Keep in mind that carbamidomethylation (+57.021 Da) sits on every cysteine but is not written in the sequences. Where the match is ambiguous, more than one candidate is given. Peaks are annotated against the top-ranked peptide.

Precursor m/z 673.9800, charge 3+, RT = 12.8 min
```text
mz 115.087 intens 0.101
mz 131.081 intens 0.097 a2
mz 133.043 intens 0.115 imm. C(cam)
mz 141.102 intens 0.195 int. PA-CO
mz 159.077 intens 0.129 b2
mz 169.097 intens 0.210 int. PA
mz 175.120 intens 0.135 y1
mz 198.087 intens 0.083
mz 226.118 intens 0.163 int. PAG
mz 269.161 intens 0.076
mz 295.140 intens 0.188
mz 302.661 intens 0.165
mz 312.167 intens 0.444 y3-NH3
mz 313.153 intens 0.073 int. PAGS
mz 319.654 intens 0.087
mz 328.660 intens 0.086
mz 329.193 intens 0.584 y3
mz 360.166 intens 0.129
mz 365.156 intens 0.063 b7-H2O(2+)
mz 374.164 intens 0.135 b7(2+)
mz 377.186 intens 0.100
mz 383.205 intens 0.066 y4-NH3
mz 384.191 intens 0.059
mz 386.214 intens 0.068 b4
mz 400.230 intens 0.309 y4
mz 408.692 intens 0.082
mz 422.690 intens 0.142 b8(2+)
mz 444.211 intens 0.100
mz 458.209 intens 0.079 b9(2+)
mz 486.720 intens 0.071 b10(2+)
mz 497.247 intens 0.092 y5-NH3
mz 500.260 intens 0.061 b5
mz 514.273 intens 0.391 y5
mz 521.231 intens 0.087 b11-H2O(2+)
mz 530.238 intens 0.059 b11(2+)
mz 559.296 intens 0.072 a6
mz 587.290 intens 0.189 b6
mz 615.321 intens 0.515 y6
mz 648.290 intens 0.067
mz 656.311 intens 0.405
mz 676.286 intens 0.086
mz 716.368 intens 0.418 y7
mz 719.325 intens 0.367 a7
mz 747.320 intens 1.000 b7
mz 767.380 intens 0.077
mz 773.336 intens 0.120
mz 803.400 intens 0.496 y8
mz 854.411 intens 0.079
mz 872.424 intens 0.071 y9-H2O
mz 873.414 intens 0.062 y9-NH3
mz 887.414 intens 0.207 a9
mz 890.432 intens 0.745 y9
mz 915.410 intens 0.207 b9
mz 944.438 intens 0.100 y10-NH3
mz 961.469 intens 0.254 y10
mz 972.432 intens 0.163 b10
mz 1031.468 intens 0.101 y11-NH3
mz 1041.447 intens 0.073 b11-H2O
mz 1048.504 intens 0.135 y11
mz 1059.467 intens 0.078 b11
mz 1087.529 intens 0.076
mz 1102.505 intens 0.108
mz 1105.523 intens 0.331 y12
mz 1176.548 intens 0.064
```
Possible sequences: {"ASARNSCPAGSASSTTNAPGR": "99%"}
Elemental formula: C77H130N30O32S
Cleavages seen: 17 of 20

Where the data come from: Sample details: run type: standard. The fragmentation method was HCD. No biological sample was used; the peptides were synthesised.